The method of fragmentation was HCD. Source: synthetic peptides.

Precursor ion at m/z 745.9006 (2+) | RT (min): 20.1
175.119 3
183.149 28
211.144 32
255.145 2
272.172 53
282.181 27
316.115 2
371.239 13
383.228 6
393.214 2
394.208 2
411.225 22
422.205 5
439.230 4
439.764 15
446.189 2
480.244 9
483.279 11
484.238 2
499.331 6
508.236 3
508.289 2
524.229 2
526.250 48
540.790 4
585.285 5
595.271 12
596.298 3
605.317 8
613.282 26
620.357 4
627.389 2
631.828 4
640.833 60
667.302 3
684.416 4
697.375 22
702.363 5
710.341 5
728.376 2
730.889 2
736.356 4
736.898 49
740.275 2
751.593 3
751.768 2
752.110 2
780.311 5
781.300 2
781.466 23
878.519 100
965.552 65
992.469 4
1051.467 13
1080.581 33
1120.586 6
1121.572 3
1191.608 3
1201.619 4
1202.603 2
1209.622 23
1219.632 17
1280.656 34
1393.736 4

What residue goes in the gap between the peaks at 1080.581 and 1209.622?
The gap comes to 129.041. The residue that fits is glutamate (E), residue mass 129.043.

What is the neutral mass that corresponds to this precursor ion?
M = (m/z − 1.00728) × 2 = 1489.787 Da.

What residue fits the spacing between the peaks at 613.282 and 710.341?
Between the peaks lies a gap of 97.059, matching proline (P), for which the residue mass is 97.053.

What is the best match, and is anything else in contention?
PLAEDSPPGQKVPR 0.99

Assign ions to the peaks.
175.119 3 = y1
183.149 28 = a2
211.144 32 = b2
255.145 2 = y2-NH3
272.172 53 = y2
282.181 27 = b3
316.115 2 = internal AED
371.239 13 = y3
383.228 6 = a4
393.214 2 = b4-H2O
394.208 2 = unassigned
411.225 22 = b4
422.205 5 = unassigned
439.230 4 = unassigned
439.764 15 = y8++
446.189 2 = unassigned
480.244 9 = unassigned
483.279 11 = y9++
484.238 2 = unassigned
499.331 6 = y4
508.236 3 = b5-H2O
508.289 2 = internal PPGQK
524.229 2 = unassigned
526.250 48 = b5
540.790 4 = y10++
585.285 5 = a6
595.271 12 = b6-H2O
596.298 3 = unassigned
605.317 8 = y11++
613.282 26 = b6
620.357 4 = unassigned
627.389 2 = y5
631.828 4 = y12-H2O++
640.833 60 = y12++
667.302 3 = unassigned
684.416 4 = y6
697.375 22 = y13++
702.363 5 = unassigned
710.341 5 = b7
728.376 2 = unassigned
730.889 2 = unassigned
736.356 4 = unassigned
736.898 49 = precursor-H2O++
740.275 2 = unassigned
751.593 3 = unassigned
751.768 2 = unassigned
752.110 2 = unassigned
780.311 5 = unassigned
781.300 2 = unassigned
781.466 23 = y7
878.519 100 = y8
965.552 65 = y9
992.469 4 = b10
1051.467 13 = unassigned
1080.581 33 = y10
1120.586 6 = unassigned
1121.572 3 = unassigned
1191.608 3 = y11-H2O
1201.619 4 = b12-H2O
1202.603 2 = b12-NH3
1209.622 23 = y11
1219.632 17 = b12
1280.656 34 = y12
1393.736 4 = y13

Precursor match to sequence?
Taking 745.9017 as the calculated m/z, the error equals -1.5 ppm.